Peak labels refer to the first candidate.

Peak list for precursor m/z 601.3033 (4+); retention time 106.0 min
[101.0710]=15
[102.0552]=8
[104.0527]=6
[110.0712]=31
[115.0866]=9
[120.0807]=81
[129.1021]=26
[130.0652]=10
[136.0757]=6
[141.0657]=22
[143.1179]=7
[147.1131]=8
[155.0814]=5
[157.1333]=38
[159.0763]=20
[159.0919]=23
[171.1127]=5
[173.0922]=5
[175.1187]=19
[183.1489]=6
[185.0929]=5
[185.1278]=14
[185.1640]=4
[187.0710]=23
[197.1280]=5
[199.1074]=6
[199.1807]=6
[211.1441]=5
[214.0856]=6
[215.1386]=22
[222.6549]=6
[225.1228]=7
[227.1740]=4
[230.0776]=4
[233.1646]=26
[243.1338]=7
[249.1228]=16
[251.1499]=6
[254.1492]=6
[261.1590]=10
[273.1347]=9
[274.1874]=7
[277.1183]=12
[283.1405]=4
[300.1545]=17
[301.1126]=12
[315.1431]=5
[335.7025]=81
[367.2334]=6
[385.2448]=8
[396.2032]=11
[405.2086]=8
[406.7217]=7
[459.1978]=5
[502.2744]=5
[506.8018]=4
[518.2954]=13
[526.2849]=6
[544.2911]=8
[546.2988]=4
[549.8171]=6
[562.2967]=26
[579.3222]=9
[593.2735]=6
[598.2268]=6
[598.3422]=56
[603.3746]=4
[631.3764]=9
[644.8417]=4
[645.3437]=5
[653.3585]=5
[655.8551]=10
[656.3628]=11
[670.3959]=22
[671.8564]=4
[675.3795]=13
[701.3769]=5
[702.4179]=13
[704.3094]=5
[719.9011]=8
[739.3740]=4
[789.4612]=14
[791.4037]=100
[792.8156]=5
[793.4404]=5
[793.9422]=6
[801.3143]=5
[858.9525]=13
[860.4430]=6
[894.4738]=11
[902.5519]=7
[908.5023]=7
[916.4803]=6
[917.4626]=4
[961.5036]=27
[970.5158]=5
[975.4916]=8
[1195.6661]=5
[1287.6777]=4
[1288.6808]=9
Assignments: {"y1": 175.12, "y3++": 222.65, "y5": 670.40, "y5++": 335.70, "y9++": 549.82, "y10": 1195.67, "y10++": 598.34, "y11++": 655.86, "y12++": 719.90, "y13++": 793.44, "y14++": 858.95, "y15++": 894.47, "y18+++": 739.37, "b2": 187.07, "b3": 301.11, "b5-NH3": 598.23, "a2": 159.08, "internal PSILD": 526.28, "imm(Q)": 101.07, "imm(E)": 102.06, "imm(M)": 104.05, "imm(F)": 120.08, "imm(W)": 159.09, "y11++ isotope": 656.36, "y13++ isotope": 793.94}
Ranked matches:
#1 ADNWQAMFKDPSILDPEIRR, 0.99
Molecular formula: C106H164N30O32S
Calculated mass: 2401.1849 Da
Mass error: -0.3 ppm
Explained intensity: 37%
Bonds covered: 12 of 19
Precursor neutral mass: 2401.184 Da
Residues whose order the peaks leave open: A1-D2, W4-Q5, S12-D15, P16-E17, I18-R19

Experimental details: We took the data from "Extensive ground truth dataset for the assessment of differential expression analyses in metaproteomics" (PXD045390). The proteins underwent trypsin digestion. Spectra were recorded on Orbitrap Exploris 480 using HCD fragmentation.